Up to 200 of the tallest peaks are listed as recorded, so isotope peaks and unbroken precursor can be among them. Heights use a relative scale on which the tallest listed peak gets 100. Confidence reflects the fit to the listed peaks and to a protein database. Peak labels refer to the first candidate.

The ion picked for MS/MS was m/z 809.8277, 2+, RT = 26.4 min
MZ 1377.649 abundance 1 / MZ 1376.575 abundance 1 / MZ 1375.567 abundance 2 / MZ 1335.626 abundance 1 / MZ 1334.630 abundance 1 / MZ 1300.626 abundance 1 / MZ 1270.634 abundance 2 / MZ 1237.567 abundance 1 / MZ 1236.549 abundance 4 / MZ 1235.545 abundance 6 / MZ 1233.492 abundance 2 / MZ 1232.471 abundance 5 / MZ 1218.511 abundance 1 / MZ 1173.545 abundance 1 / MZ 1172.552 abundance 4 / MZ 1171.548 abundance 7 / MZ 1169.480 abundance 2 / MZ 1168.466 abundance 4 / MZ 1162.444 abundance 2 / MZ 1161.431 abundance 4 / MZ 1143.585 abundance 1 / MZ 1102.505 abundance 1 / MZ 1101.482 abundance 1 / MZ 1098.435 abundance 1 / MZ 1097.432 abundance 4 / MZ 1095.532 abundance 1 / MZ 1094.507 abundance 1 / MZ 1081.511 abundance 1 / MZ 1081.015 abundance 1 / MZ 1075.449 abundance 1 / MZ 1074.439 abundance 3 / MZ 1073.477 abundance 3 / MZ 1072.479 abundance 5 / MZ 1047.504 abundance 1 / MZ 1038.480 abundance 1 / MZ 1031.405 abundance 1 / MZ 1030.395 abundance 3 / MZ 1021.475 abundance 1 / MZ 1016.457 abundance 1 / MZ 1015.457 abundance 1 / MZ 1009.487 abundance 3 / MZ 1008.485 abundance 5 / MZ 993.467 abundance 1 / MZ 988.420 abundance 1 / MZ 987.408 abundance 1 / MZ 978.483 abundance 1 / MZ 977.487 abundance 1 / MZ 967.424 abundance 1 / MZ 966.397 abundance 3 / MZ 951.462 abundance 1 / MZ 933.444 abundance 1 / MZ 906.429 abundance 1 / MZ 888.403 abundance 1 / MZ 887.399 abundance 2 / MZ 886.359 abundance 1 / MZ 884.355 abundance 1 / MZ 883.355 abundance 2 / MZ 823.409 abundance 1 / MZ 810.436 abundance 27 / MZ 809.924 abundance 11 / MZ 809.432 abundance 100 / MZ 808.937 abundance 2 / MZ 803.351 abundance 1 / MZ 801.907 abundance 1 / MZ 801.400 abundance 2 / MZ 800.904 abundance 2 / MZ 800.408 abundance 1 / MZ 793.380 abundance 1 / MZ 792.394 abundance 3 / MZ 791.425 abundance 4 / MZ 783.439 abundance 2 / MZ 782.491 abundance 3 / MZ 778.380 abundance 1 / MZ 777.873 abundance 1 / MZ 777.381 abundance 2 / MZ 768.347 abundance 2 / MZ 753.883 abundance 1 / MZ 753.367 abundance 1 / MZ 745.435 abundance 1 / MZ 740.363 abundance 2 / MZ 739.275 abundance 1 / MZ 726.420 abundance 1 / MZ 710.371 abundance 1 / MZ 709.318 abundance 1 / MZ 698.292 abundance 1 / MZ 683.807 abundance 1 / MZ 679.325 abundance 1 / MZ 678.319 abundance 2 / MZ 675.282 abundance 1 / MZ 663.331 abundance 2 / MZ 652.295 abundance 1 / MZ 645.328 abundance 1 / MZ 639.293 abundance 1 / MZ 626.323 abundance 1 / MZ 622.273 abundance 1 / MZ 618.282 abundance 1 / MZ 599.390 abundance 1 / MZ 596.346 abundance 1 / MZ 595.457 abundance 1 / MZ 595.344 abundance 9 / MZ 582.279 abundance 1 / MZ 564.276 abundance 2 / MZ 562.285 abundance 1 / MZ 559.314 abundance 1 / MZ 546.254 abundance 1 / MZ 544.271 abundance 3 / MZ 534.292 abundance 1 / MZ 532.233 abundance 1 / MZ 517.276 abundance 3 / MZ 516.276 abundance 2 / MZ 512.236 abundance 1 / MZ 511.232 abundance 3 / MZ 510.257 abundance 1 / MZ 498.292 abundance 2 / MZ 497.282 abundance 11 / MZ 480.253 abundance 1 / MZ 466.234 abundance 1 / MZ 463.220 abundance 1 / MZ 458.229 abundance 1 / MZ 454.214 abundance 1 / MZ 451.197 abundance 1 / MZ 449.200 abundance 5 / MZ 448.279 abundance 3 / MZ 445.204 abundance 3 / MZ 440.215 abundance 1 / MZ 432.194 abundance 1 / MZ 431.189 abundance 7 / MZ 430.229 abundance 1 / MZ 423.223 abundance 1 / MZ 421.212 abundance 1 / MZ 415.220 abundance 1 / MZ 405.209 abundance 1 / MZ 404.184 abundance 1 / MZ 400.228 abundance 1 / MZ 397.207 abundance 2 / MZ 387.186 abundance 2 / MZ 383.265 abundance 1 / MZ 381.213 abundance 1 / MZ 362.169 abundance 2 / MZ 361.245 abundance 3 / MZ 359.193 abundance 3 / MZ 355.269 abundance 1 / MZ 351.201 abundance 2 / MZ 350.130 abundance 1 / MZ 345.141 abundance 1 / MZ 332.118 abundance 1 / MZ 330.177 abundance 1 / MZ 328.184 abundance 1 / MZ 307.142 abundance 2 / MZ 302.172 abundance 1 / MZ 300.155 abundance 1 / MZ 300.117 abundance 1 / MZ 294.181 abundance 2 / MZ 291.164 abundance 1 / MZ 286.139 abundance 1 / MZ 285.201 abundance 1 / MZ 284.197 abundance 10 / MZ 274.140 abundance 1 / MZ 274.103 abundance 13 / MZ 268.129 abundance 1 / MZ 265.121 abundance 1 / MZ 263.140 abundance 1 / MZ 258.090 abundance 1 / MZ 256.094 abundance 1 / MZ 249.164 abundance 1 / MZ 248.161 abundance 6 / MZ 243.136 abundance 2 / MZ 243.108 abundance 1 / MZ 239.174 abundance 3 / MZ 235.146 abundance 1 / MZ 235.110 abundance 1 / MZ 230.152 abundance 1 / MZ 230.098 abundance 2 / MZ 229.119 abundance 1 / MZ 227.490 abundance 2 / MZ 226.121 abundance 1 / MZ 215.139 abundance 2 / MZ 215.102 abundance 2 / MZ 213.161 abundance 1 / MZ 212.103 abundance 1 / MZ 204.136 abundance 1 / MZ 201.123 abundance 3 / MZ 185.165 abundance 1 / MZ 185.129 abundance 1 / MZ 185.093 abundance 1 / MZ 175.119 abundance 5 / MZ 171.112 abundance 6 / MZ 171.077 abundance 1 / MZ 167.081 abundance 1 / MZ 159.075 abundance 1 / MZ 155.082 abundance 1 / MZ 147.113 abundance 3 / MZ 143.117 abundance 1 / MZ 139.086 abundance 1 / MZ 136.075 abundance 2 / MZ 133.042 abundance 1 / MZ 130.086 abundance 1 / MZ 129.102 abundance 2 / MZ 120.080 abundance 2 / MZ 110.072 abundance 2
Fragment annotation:
m/z 147.113: y1 +K
m/z 307.142: y2 +C[Carbamidomethyl]
m/z 454.214: y3 +F
m/z 511.232: y4 +G
m/z 639.293: y5 +Q
m/z 768.347: y6 +E
m/z 883.355: y7 +D
m/z 1030.395: y8 +M[Oxidation]
m/z 1161.431: y9 +M
m/z 1232.471: y10 +A
m/z 159.075: b2 +TG
m/z 274.103: b3 +D
m/z 387.186: b4 +I
m/z 458.229: b5 +A
m/z 129.102: y1-H2O
m/z 130.086: y1-NH3
m/z 622.273: y5-NH3
m/z 966.397: y8-CH4SO
m/z 1097.432: y9-CH4SO
m/z 1168.466: y10-CH4SO
m/z 256.094: b3-H2O
m/z 440.215: b5-H2O
m/z 359.193: a4
m/z 430.229: a5
m/z 120.080: immonium F
m/z 133.042: immonium C(cam)
m/z 512.236: y4 M+1
m/z 884.355: y7 M+1
m/z 1031.405: y8 M+1
m/z 1098.435: y9-CH4SO M+1
m/z 1162.444: y9 M+1
Proposed peptide: TGDIAMM[Oxidation]DEQGFC[Carbamidomethyl]K
Match confidence: near certain, 98%
Modifications: oxidation on M7 and carbamidomethylation on C13 | Calculated monoisotopic mass: 1617.6473 Da | Share of listed intensity explained: 14% | Bond coverage: 12 of 13 | From protein: Medium-chain acyl-CoA ligase ACSF2, mitochondrial (ACSF2, Q17QJ1) | Taxon: Bos taurus | Neutral mass: 1617.641 Da
Likely co-fragmented peptide: VALVYGQM[Oxidation]NEPPGAR [z=2] - b2 171.112, y1 175.119, b3 284.197, b4 383.265, y4 400.228, y5 497.282, y6 626.323, y7 740.363, y8 887.399, y9 1015.457, y10 1072.479, y11 1235.545

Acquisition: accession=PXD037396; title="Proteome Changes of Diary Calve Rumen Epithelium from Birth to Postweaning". The specimen is from Bos taurus. The sample: strain: Holstein; material: rumen epithelium. The protease here was trypsin. Spectra were acquired by HCD fragmentation; the instrument was Q Exactive HF.